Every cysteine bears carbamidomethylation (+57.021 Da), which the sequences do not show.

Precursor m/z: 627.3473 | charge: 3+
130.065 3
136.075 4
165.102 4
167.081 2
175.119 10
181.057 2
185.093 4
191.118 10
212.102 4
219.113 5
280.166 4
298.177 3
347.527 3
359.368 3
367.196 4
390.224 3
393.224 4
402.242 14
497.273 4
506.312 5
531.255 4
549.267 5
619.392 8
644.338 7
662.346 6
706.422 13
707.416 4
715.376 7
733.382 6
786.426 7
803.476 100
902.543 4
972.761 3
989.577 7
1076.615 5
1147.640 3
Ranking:
- FATASALAASSVPSLLFAR | 99%
Mods: none; Calculated mass: 1879.0203 Da; Mass error: -0.1 ppm; Species: Aspergillus brasiliensis; Neutral mass: 1879.020 Da
Ions assigned:
130.065 3 unassigned
136.075 4 unassigned
165.102 4 unassigned
167.081 2 internal PS-H2O
175.119 10 y1+
181.057 2 unassigned
185.093 4 internal PS
191.118 10 a2+
212.102 4 unassigned
219.113 5 b2+
280.166 4 internal PSL-H2O
298.177 3 internal PSL
347.527 3 unassigned
359.368 3 unassigned
367.196 4 unassigned
390.224 3 unassigned
393.224 4 y3+
402.242 14 y7++
497.273 4 unassigned
506.312 5 y4+
531.255 4 b6-H2O+
549.267 5 b6+
619.392 8 y5+
644.338 7 b7-H2O+
662.346 6 b7+
706.422 13 y6+
707.416 4 unassigned
715.376 7 b8-H2O+
733.382 6 b8+
786.426 7 unassigned
803.476 100 y7+
902.543 4 y8+
972.761 3 unassigned
989.577 7 y9+
1076.615 5 y10+
1147.640 3 y11+

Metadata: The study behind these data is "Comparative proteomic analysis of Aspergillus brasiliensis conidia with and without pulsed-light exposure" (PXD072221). Material from Aspergillus brasiliensis CBS 101740 was analysed. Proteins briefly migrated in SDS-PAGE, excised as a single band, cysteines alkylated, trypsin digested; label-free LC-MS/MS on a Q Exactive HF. Experimental condition: strain: CBS 101740; material: conidia; treatment: pulsed light; dose: 1.24 J/cm2. Digestion enzyme: trypsin. Spectrometer: Q Exactive HF.